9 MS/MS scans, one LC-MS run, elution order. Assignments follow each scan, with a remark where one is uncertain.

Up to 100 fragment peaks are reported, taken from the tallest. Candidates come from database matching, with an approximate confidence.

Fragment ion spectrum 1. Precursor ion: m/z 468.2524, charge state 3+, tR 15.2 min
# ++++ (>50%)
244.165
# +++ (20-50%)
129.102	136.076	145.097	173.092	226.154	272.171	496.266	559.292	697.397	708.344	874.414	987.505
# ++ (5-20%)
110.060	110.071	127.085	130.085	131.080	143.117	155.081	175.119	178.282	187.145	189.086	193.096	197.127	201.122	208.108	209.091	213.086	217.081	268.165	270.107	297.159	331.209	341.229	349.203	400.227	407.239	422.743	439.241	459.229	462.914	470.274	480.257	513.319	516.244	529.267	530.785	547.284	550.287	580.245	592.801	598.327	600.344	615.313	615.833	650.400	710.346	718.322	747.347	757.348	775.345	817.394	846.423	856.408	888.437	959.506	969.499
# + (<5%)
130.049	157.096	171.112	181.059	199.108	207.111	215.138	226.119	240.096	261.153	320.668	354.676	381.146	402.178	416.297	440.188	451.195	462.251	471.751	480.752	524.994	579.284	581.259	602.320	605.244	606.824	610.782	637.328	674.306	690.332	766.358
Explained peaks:
- y2+, 244.165
- y6+, 650.400
- y8++, 422.743
- y9+, 959.506
- y9++, 480.257
- y10++, 530.785
- y11++, 559.292
- y12++, 615.833
- b2+, 173.092
- y1-H2O+, 129.102
- y1-NH3+, 130.085
- y2-H2O+, 226.154
- y11-H2O++, 550.287
- y12-H2O++, 606.824
- b2-H2O+, 155.081
- b3-H2O+, 268.165
- a2+, 145.097
- prec-H2O+++, 462.251
- int HGLV, 407.239
- imm(H), 110.071
Top hit: ATLGTN(deam)GHHGLVPK
Conf.: 0.98
Chemical formula: C61H99N19O19
Calculated mass: 1401.7365 Da
Precursor neutral mass: 1401.735 Da

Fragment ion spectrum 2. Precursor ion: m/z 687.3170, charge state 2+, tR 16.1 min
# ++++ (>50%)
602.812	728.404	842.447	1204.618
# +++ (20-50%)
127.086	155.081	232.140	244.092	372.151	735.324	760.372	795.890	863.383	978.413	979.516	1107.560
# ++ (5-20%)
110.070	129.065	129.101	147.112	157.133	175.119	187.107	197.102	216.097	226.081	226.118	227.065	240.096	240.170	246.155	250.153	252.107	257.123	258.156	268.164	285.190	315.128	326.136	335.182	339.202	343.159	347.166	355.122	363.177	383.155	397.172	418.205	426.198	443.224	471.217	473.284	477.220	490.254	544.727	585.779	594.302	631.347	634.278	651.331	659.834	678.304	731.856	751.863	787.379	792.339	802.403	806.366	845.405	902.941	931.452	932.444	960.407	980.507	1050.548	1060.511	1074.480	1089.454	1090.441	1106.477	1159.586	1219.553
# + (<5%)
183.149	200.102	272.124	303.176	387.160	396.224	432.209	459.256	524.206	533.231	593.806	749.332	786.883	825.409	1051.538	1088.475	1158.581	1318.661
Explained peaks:
- y1+, 175.119
- y2+, 232.140
- y3+, 347.166
- y4+, 418.205
- y5+, 533.231
- y6+, 634.278
- y7+, 735.324
- y8+, 806.366
- y9+, 863.383
- y10+, 978.413
- y11+, 1106.477
- y12+, 1219.553
- b2+, 155.081
- b3+, 268.164
- b4+, 396.224
- y10-H2O+, 960.407
- y11-NH3+, 1089.454
- b3-H2O+, 250.153
- a2+, 127.086
- a3+, 240.170
- int DGA, 244.092
- int PLQ, 339.202
- int QDGA, 372.151
Top hit: GPLQDGATTDAN(deam)GR
Conf.: 0.99
Chemical formula: C54H88N18O24
Calculated mass: 1372.6219 Da
Precursor neutral mass: 1372.619 Da

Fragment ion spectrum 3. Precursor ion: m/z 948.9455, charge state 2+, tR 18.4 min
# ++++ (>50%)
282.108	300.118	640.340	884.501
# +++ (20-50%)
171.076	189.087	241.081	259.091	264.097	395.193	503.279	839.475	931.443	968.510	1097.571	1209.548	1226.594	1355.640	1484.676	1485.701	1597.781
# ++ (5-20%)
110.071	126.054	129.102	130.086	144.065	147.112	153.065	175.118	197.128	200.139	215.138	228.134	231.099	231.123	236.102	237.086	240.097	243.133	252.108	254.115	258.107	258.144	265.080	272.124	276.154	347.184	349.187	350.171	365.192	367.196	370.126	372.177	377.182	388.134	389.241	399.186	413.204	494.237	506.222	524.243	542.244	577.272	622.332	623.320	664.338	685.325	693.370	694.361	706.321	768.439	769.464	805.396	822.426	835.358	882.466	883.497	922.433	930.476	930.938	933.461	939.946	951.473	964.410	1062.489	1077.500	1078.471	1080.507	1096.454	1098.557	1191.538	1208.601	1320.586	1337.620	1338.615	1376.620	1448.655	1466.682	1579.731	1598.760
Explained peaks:
- y1+, 147.112
- y2+, 276.154
- y3+, 389.241
- y4+, 503.279
- y5+, 640.340
- y6+, 768.439
- y7+, 839.475
- y8+, 968.510
- y9+, 1097.571
- y10+, 1226.594
- y11+, 1355.640
- y12+, 1484.676
- y13+, 1597.781
- b2+, 300.118
- b3+, 413.204
- b4+, 542.244
- y1-H2O+, 129.102
- y1-NH3+, 130.086
- y2-H2O+, 258.144
- y5-H2O+, 622.332
- y5-NH3+, 623.320
- y8-NH3+, 951.473
- y10-H2O+, 1208.601
- y11-H2O+, 1337.620
- y11-NH3+, 1338.615
- y12-H2O+, 1466.682
- y13-H2O+, 1579.731
- b2-H2O+, 282.108
- b3-H2O+, 395.193
- b4-H2O+, 524.243
- b11-H2O+, 1376.620
- a1+, 144.065
- a2+, 272.124
- prec-H2O++, 939.946
- int AK, 200.139
- int LE-CO, 215.138
- int NL, 228.134
- int EE-CO, 231.099
- int EE-H2O, 241.081
- int LE, 243.133
- int HN, 252.108
- int EE, 259.091
- int HNL, 365.192
- int EEE-H2O, 370.126
- int LEE, 372.177
- int EEE, 388.134
- int HNLE, 494.237
- imm(H), 110.071
Top hit: (ac)-EQLEEEEEAKHNLEK
Conf.: 0.75
Precursor neutral mass: 1895.876 Da

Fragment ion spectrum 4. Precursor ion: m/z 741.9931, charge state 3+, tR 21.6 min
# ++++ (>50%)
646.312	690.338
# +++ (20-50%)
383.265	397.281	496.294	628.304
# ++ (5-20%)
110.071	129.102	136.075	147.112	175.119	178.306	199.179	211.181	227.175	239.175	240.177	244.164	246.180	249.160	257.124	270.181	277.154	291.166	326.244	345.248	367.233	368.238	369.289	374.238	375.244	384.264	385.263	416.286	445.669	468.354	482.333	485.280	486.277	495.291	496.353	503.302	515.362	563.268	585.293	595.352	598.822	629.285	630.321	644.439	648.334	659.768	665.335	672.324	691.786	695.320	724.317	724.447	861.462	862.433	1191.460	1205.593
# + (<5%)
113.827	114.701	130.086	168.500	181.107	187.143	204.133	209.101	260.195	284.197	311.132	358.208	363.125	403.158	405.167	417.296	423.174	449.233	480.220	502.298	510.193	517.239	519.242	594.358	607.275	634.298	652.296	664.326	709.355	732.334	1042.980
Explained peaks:
- y1+, 147.112
- y2+, 204.133
- y3+, 291.166
- y5+, 449.233
- y6+, 563.268
- y7+, 664.326
- y12+, 1205.593
- b2+, 209.101
- b7++, 445.669
- b8++, 510.193
- b11++, 659.768
- y1-H2O+, 129.102
- y1-NH3+, 130.086
- y7-H2O+, 646.312
- a2+, 181.107
- imm(H), 110.071
Top hit: HAEQERDELADEITNSASGK, carrying an aluminium ion in place of three protons (+23.958 Da) at an undetermined site
Conf.: 0.90
Precursor neutral mass: 2222.957 Da

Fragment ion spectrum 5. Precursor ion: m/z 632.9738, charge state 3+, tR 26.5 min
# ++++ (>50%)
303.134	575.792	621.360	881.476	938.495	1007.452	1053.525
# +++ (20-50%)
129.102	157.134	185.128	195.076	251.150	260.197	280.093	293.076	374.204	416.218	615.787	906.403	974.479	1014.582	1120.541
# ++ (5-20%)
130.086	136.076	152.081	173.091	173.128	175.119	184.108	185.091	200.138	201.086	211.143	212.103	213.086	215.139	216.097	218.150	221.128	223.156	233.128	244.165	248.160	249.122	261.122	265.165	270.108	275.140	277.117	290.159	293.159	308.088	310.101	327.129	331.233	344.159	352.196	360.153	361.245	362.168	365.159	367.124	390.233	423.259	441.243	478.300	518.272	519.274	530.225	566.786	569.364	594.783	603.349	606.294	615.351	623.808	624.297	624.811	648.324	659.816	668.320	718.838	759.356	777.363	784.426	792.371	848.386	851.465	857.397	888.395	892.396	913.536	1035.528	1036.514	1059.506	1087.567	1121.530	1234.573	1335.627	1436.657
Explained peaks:
- y3+, 390.233
- y4+, 519.274
- y5+, 648.324
- y7+, 906.403
- y8+, 1007.452
- y10+, 1234.573
- y11+, 1335.627
- y11++, 668.320
- y12+, 1436.657
- y12++, 718.838
- y13++, 792.371
- y15++, 892.396
- b2+, 185.128
- b7+, 777.363
- b10+, 1120.541
- y1-H2O+, 129.102
- y1-NH3+, 130.086
- y7-H2O+, 888.395
- y11-NH3++, 659.816
- y14-NH3++, 848.386
- b7-H2O+, 759.356
- b9-NH3+, 974.479
- a2+, 157.134
Top hit: IAEFTTNLTEEEEKS(fo)K
Conf.: 0.90
Chemical formula: C81H129N19O33
Calculated mass: 1895.9000 Da
Precursor neutral mass: 1895.900 Da

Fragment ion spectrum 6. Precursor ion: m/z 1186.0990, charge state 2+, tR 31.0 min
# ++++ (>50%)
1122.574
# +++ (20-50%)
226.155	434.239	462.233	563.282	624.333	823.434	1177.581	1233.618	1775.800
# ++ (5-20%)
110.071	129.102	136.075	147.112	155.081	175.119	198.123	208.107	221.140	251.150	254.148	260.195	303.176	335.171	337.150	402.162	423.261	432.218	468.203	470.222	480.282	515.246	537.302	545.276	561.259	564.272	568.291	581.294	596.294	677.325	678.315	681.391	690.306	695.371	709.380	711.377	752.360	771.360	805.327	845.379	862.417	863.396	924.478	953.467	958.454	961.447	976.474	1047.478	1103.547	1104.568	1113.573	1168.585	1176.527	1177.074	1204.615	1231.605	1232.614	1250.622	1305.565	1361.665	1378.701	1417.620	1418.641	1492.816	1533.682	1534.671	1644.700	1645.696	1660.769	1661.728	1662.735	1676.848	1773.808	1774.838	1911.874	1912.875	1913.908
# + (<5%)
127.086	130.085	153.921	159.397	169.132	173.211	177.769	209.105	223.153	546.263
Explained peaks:
- y1+, 147.112
- y2+, 260.195
- y3+, 423.261
- y4+, 480.282
- y5+, 537.302
- y6+, 624.333
- y7+, 695.371
- y9+, 823.434
- y10+, 924.478
- y12+, 1122.574
- y13+, 1250.622
- y14+, 1378.701
- b8+, 752.360
- b17+, 1676.848
- y1-H2O+, 129.102
- y1-NH3+, 130.085
- y12-H2O+, 1104.568
- y13-NH3+, 1233.618
- y14-NH3+, 1361.665
- y18-NH3+, 1774.838
- y23-NH3++, 1113.573
- b2-H2O+, 208.107
- b5-NH3+, 462.233
- b6-NH3+, 563.282
- b7-H2O+, 677.325
- b7-NH3+, 678.315
- b9-H2O+, 862.417
- b9-NH3+, 863.396
- b10-NH3+, 976.474
- b11-H2O+, 1103.547
- b12-H2O+, 1231.605
- b12-NH3+, 1232.614
- a2+, 198.123
- prec-H2O++, 1177.074
- prec-NH3++, 1177.581
- int PG-CO, 127.086
- int PG, 155.081
- int GPV, 254.148
- int TN(deam)GQ, 402.162
- int PVTN(deam)G, 470.222
- imm(Y), 136.075
Top hit: QPGPVTN(deam)GQLQQPTTGAASGGYIK
Conf.: 0.85
Competing matches: Q(deam)PGPVTNGQLQQPTTGAASGGYIK (0.05)
Chemical formula: C102H163N29O36
Calculated mass: 2370.1816 Da
Precursor neutral mass: 2370.183 Da

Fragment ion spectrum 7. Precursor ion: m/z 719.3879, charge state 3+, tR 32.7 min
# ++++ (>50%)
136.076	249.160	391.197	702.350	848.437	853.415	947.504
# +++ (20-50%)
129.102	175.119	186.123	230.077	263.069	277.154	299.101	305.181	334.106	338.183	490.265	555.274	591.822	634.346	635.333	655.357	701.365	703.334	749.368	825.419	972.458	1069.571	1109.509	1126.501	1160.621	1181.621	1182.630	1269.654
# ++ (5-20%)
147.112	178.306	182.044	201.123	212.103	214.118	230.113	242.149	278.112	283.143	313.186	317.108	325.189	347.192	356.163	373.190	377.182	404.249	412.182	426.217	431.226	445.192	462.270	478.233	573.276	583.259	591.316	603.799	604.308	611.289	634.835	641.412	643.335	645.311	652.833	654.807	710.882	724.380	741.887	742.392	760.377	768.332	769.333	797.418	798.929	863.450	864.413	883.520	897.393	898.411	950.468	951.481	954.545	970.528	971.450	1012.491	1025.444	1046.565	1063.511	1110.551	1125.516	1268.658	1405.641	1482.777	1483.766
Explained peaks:
- y1+, 175.119
- y10+, 1181.621
- y10++, 591.316
- y11+, 1268.658
- y11++, 634.835
- y13+, 1482.777
- y13++, 741.887
- b2+, 230.077
- b3+, 317.108
- b10+, 1069.571
- y14-NH3++, 797.418
- b3-H2O+, 299.101
- b4-H2O+, 412.182
- y10++ isotope, 591.822
- y11++ isotope, 635.333
- y13++ isotope, 742.392
- y10+ isotope, 1182.630
- y11+ isotope, 1269.654
Top hit: NDSLLQTLSPDSEHVTLKR as its M+3 isotope
Conf.: 0.55
Precursor neutral mass: 2155.142 Da (M+3 peak)

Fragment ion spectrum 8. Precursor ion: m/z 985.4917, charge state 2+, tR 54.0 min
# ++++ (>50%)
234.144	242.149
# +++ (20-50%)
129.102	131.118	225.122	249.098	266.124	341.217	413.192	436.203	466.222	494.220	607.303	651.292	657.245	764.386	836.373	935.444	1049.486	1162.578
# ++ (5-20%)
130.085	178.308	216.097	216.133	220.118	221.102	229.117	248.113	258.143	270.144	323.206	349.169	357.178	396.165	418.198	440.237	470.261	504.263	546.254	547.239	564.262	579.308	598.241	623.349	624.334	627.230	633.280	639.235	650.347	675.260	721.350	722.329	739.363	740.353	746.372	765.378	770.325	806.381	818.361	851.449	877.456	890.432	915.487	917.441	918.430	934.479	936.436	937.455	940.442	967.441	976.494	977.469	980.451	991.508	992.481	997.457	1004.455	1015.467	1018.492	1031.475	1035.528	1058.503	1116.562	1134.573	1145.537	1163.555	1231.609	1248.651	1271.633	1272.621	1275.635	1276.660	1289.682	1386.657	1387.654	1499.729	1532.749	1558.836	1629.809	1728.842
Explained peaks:
- y2+, 234.144
- y3+, 349.169
- y4+, 436.203
- y5+, 564.262
- y6+, 651.292
- y7+, 764.386
- y8+, 877.456
- y9+, 934.479
- y10+, 1035.528
- y12+, 1248.651
- y16+, 1728.842
- b2+, 242.149
- b3+, 341.217
- b4+, 470.261
- b6+, 722.329
- b7+, 836.373
- b8+, 935.444
- y1-H2O+, 129.102
- y1-NH3+, 130.085
- y2-H2O+, 216.133
- y4-H2O+, 418.198
- y5-H2O+, 546.254
- y5-NH3+, 547.239
- y6-H2O+, 633.280
- y7-H2O+, 746.372
- y12-NH3+, 1231.609
- y15-H2O++, 806.381
- b2-NH3+, 225.122
- b3-H2O+, 323.206
- b7-H2O+, 818.361
- b8-H2O+, 917.441
- b9-H2O+, 1018.492
- prec-H2O++, 976.494
- int SQ, 216.097
- int VE, 229.117
- int VTG, 258.143
- int QVE, 357.178
Top hit: LQVELDNVTGLLSQSDSK with an aluminium ion in place of three protons (+23.958 Da) (unlocalised)
Conf.: 0.90
Precursor neutral mass: 1968.969 Da

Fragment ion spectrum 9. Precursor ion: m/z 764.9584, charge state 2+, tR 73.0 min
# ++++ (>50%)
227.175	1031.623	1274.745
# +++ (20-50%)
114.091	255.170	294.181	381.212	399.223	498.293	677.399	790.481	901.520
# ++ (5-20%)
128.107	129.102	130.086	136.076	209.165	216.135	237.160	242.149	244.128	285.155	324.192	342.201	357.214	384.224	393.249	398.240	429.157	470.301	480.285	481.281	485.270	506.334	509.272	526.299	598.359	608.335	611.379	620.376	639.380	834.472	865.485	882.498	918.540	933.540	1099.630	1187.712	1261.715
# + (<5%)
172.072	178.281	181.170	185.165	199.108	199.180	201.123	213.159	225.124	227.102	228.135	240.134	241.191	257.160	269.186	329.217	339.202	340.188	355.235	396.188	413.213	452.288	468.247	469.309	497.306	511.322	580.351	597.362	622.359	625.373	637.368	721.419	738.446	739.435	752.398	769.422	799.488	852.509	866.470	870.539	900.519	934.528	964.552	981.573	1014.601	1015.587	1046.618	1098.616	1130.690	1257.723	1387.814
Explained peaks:
- y2+, 294.181
- y3+, 393.249
- y4+, 506.334
- y5+, 620.376
- y6+, 677.399
- y7+, 790.481
- y8+, 918.540
- y9+, 1031.623
- y10+, 1130.690
- y11+, 1187.712
- y12+, 1274.745
- b2+, 255.170
- b3+, 342.201
- b4+, 399.223
- b5+, 498.293
- b6+, 611.379
- b7+, 739.435
- y1-H2O+, 129.102
- y1-NH3+, 130.086
- y8-NH3+, 901.520
- y9-NH3+, 1014.601
- y12-NH3+, 1257.723
- b2-H2O+, 237.160
- b3-H2O+, 324.192
- b4-H2O+, 381.212
- b5-H2O+, 480.285
- b7-H2O+, 721.419
- a1+, 114.091
- a2+, 227.175
- int GN, 172.072
- int VL-CO, 185.165
- int IS, 201.123
- int VL, 213.159
- int NI, 228.135
- int LQ, 242.149
- int SGV, 244.128
- int LGN, 285.155
- int LQL, 355.235
- int ISGV, 357.214
- int GNIV, 384.224
- int GVLQ, 398.240
- int QLGN, 413.213
Top hit: (ac)-VISGVLQLGNIVFK
Conf.: 0.80
Precursor neutral mass: 1527.902 Da

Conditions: The proteins were cleaved with trypsin. Fragmentation: HCD; instrument: Orbitrap Fusion Lumos.